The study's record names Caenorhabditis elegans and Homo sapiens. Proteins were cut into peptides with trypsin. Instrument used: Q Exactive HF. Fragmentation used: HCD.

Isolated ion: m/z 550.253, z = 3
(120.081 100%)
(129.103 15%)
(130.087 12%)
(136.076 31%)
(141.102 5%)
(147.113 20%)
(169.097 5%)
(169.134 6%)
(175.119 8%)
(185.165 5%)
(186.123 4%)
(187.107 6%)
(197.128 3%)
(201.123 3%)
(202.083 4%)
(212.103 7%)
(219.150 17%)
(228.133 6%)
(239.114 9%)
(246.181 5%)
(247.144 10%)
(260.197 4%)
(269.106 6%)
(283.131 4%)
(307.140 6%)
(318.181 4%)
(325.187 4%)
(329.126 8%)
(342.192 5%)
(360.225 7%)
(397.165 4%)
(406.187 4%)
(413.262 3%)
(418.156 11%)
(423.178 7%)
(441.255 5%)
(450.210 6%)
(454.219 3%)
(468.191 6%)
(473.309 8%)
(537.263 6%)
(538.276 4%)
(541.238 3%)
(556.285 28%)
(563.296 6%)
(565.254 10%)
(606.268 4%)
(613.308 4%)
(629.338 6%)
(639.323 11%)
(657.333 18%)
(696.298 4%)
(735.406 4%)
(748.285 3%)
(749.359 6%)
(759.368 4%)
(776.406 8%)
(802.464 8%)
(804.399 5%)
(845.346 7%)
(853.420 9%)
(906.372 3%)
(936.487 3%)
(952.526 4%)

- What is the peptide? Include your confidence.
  {"RANVDTFPAC[Carbamidomethyl]VHMM": "99%"}

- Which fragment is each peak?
  immonium F: 120.081
b5: 556.285
b6: 657.333
b6-H2O: 639.323
y3: 418.156
int. PAC[Carbamidomethyl]VH: 565.254
int. PAC[Carbamidomethyl]: 329.126
a7: 776.406
y7²⁺: 423.178
y7: 845.346
a6: 629.338
b4: 441.255
b7: 804.399
b3: 342.192
int. PAC[Carbamidomethyl]VHM: 696.298
int. C[Carbamidomethyl]VH: 397.165
b5-H2O: 538.276
y6: 748.285
a4: 413.262

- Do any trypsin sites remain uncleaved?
  1 skipped, after R1.

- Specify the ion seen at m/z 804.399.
  The signal at m/z 804.399 is annotated b7: the first 7 residues (RANVDTF), charge 1+.

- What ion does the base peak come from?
  m/z 120.081, ion immonium F, the immonium ion of phenylalanine.

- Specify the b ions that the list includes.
  b3, b4, b5, b6 and b7.